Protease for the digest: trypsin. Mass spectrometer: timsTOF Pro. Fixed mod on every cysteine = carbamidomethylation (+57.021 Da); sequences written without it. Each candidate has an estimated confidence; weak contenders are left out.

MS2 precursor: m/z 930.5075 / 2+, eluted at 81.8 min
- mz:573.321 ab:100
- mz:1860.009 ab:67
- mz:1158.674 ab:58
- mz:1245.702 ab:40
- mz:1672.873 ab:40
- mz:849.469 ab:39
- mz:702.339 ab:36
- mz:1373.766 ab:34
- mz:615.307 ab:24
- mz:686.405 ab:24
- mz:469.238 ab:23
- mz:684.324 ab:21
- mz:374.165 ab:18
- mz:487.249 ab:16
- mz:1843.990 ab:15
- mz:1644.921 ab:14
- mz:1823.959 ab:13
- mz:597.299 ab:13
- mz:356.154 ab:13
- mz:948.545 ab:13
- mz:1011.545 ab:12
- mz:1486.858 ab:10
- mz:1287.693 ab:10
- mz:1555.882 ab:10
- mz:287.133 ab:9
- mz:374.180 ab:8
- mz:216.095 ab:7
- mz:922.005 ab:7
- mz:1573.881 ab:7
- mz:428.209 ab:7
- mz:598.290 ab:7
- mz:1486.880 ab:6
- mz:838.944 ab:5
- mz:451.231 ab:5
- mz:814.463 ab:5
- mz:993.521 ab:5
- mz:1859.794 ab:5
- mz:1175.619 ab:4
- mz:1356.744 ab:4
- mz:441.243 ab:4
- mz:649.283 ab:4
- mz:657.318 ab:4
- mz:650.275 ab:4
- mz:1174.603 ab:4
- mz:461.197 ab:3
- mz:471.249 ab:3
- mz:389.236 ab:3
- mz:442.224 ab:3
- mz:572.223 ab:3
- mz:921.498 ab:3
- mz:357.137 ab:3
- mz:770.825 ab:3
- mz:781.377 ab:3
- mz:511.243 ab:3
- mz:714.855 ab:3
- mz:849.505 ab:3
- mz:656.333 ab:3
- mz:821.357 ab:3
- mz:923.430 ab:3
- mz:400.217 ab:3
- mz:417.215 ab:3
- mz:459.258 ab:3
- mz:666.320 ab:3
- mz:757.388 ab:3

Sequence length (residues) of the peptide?
The peptide is 17 residues long.

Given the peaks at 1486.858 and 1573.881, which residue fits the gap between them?
The spacing of 87.023 matches serine (S), whose residue mass is 87.032.

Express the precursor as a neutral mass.
1859.000 Da. Working: subtract the proton mass 1.00728 from the m/z, then multiply by 2.

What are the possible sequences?
SQASIQSPLVYLPSLEK
Estimated confidence: 0.99

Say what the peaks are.
mz,ion
216.095,b2
287.133,b3
356.154,b4-H2O
357.137,b4-NH3
374.165,b4
389.236,y3
400.217,internal QASI
459.258,a5
469.238,b5-H2O
487.249,b5
573.321,y5
597.299,b6-H2O
615.307,b6
684.324,b7-H2O
686.405,y6
702.339,b7
781.377,b8-H2O
849.469,y7
921.498,precursor-H2O 2+
922.005,precursor-NH3 2+
948.545,y8
993.521,b10-H2O
1011.545,b10
1158.674,y10
1174.603,b11
1245.702,y11
1287.693,b12
1356.744,y12-NH3
1373.766,y12
1486.858,y13
1555.882,y14-H2O
1573.881,y14
1644.921,y15
1860.009,precursor

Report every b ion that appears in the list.
b2, b3, b4, b5, b6, b7, b10, b11 and b12.

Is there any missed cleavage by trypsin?
There are none.

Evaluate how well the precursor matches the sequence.
Calculated m/z 930.5093 implies an error of -1.9 ppm.

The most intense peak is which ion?
The ion at m/z 573.321 is y5, corresponding to the last 5 residues (PSLEK), charge 1+.